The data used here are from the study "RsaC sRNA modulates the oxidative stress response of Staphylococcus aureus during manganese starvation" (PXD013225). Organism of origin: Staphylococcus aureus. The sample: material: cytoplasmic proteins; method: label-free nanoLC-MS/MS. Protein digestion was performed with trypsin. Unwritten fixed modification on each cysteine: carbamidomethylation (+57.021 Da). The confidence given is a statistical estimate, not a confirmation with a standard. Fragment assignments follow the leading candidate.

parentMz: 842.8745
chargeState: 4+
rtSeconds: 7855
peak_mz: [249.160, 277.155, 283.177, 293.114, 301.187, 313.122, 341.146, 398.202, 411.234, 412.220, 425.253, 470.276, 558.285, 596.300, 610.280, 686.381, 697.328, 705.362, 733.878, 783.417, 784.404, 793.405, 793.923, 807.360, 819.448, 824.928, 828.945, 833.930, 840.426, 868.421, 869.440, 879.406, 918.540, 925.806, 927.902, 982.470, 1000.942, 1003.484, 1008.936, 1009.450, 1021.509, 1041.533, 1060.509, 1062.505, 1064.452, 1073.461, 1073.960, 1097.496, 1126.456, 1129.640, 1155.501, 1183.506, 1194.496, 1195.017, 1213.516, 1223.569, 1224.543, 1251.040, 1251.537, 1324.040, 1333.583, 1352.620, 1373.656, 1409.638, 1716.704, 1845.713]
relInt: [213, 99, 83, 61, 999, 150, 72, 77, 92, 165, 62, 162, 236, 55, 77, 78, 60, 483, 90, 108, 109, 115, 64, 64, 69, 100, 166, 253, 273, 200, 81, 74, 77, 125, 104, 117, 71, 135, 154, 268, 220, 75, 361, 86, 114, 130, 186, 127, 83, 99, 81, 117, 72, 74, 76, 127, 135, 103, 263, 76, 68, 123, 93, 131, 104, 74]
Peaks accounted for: 283.177 (y3-H2O+) | 293.114 (int YE) | 301.187 (y3+) | 411.234 (y4-H2O+) | 412.220 (y4-NH3+) | 470.276 (b4+) | 558.285 (y5+) | 705.362 (y6+) | 783.417 (b7+) | 840.426 (b8+) | 868.421 (y7+) | 879.406 (b15++) | 982.470 (y8+) | 1003.484 (b9+) | 1008.936 (y16++) | 1060.509 (b10+) | 1064.452 (y17-H2O++) | 1073.461 (y17++) | 1073.960 (y17++ isotope) | 1097.496 (y9+) | 1183.506 (y19++) | 1194.496 (y10-H2O+) | 1223.569 (b11+) | 1251.040 (b21++) | 1251.537 (b21++ isotope) | 1324.040 (b22-NH3++) | 1352.620 (b12+)
Plausible peptides:
#1 KPPFPTDGYGYEYNQRQDDDNYFEQPGK 0.99
Theoretical neutral mass: 3367.4694 Da
Error: -0.2 ppm
Explained intensity: 56%
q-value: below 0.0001
Neutral mass: 3367.469 Da
Residues the ladder does not order: K1-F4, P5-D7, Y13-Q15, R16-D19, E24-Q25, P26-K28